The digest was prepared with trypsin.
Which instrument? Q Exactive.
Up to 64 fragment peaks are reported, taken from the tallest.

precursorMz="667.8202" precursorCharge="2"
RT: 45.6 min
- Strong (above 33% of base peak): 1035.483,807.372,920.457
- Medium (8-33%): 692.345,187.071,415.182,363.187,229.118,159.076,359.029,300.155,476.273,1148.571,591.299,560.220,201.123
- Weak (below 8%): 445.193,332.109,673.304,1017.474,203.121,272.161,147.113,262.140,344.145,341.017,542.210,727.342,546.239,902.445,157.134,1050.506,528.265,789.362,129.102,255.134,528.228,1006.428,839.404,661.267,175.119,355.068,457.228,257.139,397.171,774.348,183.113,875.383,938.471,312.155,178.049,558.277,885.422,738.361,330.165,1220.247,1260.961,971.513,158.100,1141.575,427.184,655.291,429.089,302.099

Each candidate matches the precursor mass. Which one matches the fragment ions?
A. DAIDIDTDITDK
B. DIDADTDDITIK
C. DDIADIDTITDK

Best fit: A
Count the b and y ions that match: 14 for A, 5 for B and 8 for C.

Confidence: firm
Peak assignments: y9 (1035.483); y7 (807.372); y8 (920.457); y6 (692.345); b2 (187.071); b4 (415.182); y3 (363.187); internal-ID (229.118); a2 (159.076); b3 (300.155); y4 (476.273); y10 (1148.571); y5 (591.299); internal-ID-CO (201.123); internal-DIDT (445.193); internal-DTD (332.109); y9-H2O (1017.474); a3 (272.161); y1 (147.113); y2 (262.140); internal-DID (344.145); y8-H2O (902.445); b5 (528.265); y7-H2O (789.362); y1-H2O (129.102); internal-IDID (457.228); b4-H2O (397.171); internal-IDT-H2O (312.155); internal-IDT (330.165)